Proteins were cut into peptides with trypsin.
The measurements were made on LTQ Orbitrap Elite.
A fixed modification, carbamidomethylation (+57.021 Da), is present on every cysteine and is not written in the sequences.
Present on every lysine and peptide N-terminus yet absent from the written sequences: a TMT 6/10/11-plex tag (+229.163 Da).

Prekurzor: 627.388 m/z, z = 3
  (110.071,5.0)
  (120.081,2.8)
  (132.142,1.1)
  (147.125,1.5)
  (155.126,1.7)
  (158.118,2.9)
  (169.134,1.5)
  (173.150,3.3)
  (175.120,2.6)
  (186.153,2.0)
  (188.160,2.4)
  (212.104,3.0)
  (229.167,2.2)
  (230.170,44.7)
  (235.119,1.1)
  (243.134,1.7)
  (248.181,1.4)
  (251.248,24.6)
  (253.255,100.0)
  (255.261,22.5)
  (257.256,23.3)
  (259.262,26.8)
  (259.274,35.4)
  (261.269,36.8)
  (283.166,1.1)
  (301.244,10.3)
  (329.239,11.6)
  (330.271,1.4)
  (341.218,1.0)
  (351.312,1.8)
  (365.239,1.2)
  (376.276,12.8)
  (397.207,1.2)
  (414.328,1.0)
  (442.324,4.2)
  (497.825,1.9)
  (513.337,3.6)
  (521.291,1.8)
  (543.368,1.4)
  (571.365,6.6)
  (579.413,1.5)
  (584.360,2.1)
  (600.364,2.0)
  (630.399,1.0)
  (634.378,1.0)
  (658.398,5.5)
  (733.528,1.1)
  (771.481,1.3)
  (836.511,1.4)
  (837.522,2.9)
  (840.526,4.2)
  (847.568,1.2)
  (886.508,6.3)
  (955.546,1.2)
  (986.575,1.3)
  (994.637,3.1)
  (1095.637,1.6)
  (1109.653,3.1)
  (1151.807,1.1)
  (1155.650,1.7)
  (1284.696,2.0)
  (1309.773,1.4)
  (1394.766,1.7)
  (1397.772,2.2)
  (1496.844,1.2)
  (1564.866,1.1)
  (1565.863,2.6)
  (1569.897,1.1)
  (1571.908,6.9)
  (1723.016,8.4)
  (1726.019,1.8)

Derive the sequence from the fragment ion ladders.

Precursor at m/z 627.388 and 3+, hence neutral mass 1879.142 Da.

y ions: C-terminus first, starting mass water plus a proton (19.018):
y1 376.276: +357.258 = K(+229.16)
y2 733.528: +357.252 = K(+229.16)
y3 847.568: +114.040 = N
y4 994.637: +147.069 = F
y ion 1309.773: +315.136 = a mass that would fit E + W
Taking the last y ion from MH+ leaves 570.38 = a gap (residues unknown)

b series, reading in from the N-terminus, initial value a proton (1.007):
b1 329.239: +328.232 = V with the terminal +229.16
b2 442.324: +113.085 = L/I
b3 571.365: +129.041 = E
b4 658.398: +87.033 = S
b5 771.481: +113.083 = L/I
b6 886.508: +115.027 = D

Peptide matched to the spectrum: VLESIDFNKK, computed mass 1879.139 Da. The ladders do not distinguish L from I.

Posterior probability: 0.99
Labelled peaks:
ion	m/z
intact tag	230.17
y1+	376.28
b1+	329.24
a1+	301.24
b3+	571.37
b6+	886.51
b4+	658.40
b2+	442.32
y4+	994.64
imm(F)	120.08
y4++	497.83
y7+	1309.77
a3+	543.37
b5+	771.48
y3+	847.57
y2+	733.53
a4+	630.40
a2+	414.33